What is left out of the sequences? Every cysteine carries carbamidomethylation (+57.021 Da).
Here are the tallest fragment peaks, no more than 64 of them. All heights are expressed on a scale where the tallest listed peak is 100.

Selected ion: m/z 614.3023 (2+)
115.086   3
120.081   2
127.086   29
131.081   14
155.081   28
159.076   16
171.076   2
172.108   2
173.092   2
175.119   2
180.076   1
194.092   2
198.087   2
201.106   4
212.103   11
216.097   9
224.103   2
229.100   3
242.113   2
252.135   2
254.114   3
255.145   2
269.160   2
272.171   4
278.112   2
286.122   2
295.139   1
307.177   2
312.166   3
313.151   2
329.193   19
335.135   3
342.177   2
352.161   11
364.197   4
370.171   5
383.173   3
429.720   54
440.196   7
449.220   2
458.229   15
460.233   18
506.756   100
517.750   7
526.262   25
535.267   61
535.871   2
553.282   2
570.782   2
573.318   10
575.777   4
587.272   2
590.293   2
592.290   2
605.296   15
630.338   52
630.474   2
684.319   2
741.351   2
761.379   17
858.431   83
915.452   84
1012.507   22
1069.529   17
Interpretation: SAGPGPMGLMGPR
Match confidence: 0.99
Modifications: none
Molecular formula: C51H86N16O15S2
Monoisotopic mass: 1226.5900 Da
Precursor error: +0.0 ppm
Matched intensity: 90%
Cleavages seen: 12 of 12
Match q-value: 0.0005
Protein match: Collagen alpha-2(I) chain (Col1a2, P02466)
Position in protein: 93-105
Protein's organism: Rattus norvegicus
Precursor neutral mass: 1226.590 Da
Peptide ends: one end was not made by the enzyme
Order not shown by the fragments: none
Annotated peaks: 506.756 [y10++], 915.452 [y9], 858.431 [y8], 535.267 [y11++], 429.720 [y8++], 630.338 [y6], 127.086 [internal GP-CO], 155.081 [internal GP], 1012.507 [y10], 329.193 [y3], 460.233 [y4], 761.379 [y7], 1069.529 [y11], 159.076 [b2], 458.229 [y9++], 605.296 [p-H2O++], 131.081 [a2], 352.161 [b5-H2O], 212.103 [internal GPG], 573.318 [y5], 216.097 [b3], 440.196 [internal PGPMG], 370.171 [b5], 272.171 [y2], 201.106 [internal PM-CO], 229.100 [internal PM], 383.173 [internal PGPM], 312.166 [y3-NH3], 252.135 [internal PGP], 255.145 [y2-NH3], 175.119 [y1], 342.177 [a5], 553.282 [internal PGPMGL], 198.087 [b3-H2O], 286.122 [internal GPM], 313.151 [b4], 570.782 [y12++], 295.139 [b4-H2O]

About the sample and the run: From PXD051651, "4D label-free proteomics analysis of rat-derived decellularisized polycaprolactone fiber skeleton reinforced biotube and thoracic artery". The sample is from Rattus norvegicus. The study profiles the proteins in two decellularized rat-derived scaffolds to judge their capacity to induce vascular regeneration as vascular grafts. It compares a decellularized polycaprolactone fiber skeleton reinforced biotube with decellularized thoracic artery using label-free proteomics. Sample details: material: decellularized polycaprolactone fiber reinforced biotube. The digesting enzyme was trypsin. Which instrument and fragmentation? Orbitrap Fusion and HCD.